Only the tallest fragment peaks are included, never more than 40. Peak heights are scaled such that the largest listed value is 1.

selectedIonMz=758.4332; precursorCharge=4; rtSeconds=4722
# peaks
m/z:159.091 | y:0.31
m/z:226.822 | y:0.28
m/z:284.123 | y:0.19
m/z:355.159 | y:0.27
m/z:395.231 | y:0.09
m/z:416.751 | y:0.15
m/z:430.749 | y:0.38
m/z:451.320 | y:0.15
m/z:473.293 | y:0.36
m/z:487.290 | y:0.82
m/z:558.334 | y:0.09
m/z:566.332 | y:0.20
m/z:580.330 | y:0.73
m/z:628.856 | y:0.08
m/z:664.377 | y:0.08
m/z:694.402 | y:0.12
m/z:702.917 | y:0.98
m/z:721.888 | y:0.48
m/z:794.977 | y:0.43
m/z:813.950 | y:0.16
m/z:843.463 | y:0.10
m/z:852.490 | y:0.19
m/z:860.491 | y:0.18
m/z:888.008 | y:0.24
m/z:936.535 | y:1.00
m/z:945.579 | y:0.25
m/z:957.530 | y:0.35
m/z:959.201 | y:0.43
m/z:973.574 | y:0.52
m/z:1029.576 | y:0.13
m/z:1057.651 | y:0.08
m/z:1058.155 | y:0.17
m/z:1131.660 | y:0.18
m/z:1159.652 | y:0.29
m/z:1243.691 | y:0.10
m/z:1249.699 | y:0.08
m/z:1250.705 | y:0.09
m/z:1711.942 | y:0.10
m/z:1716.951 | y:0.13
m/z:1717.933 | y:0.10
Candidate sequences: {"[+304.2071]-RAEQAIWPADALPGIRPQFASK[+304.2071]": "90%"}
PTMs: a TMTpro tag on the N-terminus and a TMTpro tag on K22
Molecular formula: C126[13C]14H222N34[15N]4O36
Precursor mass error: -0.8 ppm
Share of listed intensity explained: 75%
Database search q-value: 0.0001
Fragment ions:
  936.54 y15^2+
  702.92 y10^2+
  487.29 b6^2+
  580.33 b7^2+
  973.57 b6
  721.89 b10^2+
  794.98 y12^2+
  430.75 b5^2+
  159.09 imm W
  1159.65 b7
  355.16 int PADA
  945.58 a6
  888.01 y14^2+
  852.49 y13^2+
  284.12 int PAD
  860.49 b5
  1131.66 a7
  813.95 b12^2+
  451.32 y1
  1029.58 y16^2+
  694.40 y10-17^2+
  843.46 b5-17
  395.23 b4^2+
  628.86 b8^2+
  664.38 b9^2+

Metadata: The digestion used trypsin. Which instrument? Orbitrap Fusion Lumos.